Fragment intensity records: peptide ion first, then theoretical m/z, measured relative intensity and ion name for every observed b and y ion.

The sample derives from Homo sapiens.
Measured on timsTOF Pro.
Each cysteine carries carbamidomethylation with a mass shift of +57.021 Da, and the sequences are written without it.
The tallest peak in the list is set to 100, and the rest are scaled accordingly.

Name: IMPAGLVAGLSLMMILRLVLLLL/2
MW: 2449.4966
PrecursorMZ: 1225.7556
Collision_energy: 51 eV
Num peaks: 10
413.222 59 b4
471.354 100 y4
583.327 66 b6
682.396 57 b7
753.433 62 b8
810.454 68 b9
839.608 18 y7
923.538 55 b10
952.692 46 y8
1065.776 54 y9

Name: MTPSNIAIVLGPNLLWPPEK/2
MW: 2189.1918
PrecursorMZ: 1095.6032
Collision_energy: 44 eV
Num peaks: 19
373.208 25 y3
417.180 25 b4
470.261 100 y4
531.223 17 b5
644.307 34 b6
656.340 22 y5
715.344 18 b7
769.424 13 y6
828.428 35 b8
927.497 26 b9
996.551 11 y8
1040.581 33 b10
1093.604 4 y9
1097.602 16 b11
1150.625 25 y10
1263.710 14 y11
1362.778 17 y12
1475.862 4 y13
1546.899 4 y14

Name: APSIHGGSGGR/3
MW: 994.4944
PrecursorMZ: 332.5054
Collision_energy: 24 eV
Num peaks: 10
289.162 33 y3
314.152 100 y7^2
369.213 55 b4
376.194 32 y4
414.210 43 y9^2
433.215 72 y5
490.237 99 y6
627.296 61 y7
740.380 40 y8
827.412 17 y9